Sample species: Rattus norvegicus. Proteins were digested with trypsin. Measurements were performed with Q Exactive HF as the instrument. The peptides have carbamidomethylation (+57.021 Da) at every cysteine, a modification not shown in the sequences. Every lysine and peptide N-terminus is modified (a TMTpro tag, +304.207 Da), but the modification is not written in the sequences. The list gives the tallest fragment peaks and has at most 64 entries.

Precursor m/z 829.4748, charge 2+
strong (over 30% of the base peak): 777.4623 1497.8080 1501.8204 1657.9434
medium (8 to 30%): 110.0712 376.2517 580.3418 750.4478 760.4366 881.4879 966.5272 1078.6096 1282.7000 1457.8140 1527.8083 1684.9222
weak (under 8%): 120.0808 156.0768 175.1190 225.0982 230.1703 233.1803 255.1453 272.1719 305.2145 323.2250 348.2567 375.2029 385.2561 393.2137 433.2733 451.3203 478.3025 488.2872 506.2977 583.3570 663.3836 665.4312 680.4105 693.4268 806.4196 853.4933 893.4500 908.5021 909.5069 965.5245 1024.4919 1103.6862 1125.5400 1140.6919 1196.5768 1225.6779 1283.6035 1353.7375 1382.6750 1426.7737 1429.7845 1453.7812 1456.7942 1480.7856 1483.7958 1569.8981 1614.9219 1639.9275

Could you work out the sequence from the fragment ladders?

The precursor has m/z 829.4748 and charge 2+, which gives a neutral mass of 1656.935 Da.

Take water plus a proton (19.018) as the start and read the y series from the C-terminus:
y1 175.1190: +156.1012 = R
y2 272.1719: +97.0529 = P
y3 385.2561: +113.0842 = L/I
y5 583.3570: +198.1009 = a gap (could be P + T, in either order)
y6 680.4105: +97.0535 = P
y7 777.4623: +97.0518 = P
y8 908.5021: +131.0398 = M
y9 965.5245: +57.0224 = G
y10 1078.6096: +113.0851 = L/I
y11 1225.6779: +147.0683 = F
y12 1282.7000: +57.0221 = G
Taking the last y ion from MH+ leaves 375.24 = A with the terminal +304.21

With a proton (1.007) as the starting point, the b ladder from the N-terminus reads:
b1 376.2517: +375.2444 = A with the terminal +304.21
b2 433.2733: +57.0216 = G
b3 580.3418: +147.0685 = F
b4 693.4268: +113.0850 = L/I
b5 750.4478: +57.0210 = G
b6 881.4879: +131.0401 = M

Putting the steps together: AGFLGMPP<198.1009>LPR. This is not a full sequence. Mass does not tell L from I, so L stands for either.

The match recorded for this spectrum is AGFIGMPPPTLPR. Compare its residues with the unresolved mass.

PT weighs 198.100, for the gap of 198.1009.
The whole peptide comes to 1656.935 Da, against 1656.935 measured.

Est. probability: 99%
Interpreted peaks: 120.0808 is imm(F); 175.1190 is y1; 255.1453 is y2-NH3; 272.1719 is y2; 305.2145 is tag ion; 348.2567 is a1; 375.2029 is internal GFIG; 376.2517 is b1; 385.2561 is y3; 393.2137 is internal PPPT; 433.2733 is b2; 506.2977 is internal PPPTL; 580.3418 is b3; 583.3570 is y5; 663.3836 is y6-NH3; 665.4312 is a4; 680.4105 is y6; 693.4268 is b4; 750.4478 is b5; 760.4366 is y7-NH3; 777.4623 is y7; 853.4933 is a6; 881.4879 is b6; 908.5021 is y8; 909.5069 is y8 iso1; 965.5245 is y9; 1078.6096 is y10; 1225.6779 is y11; 1282.7000 is y12; 1657.9434 is precursor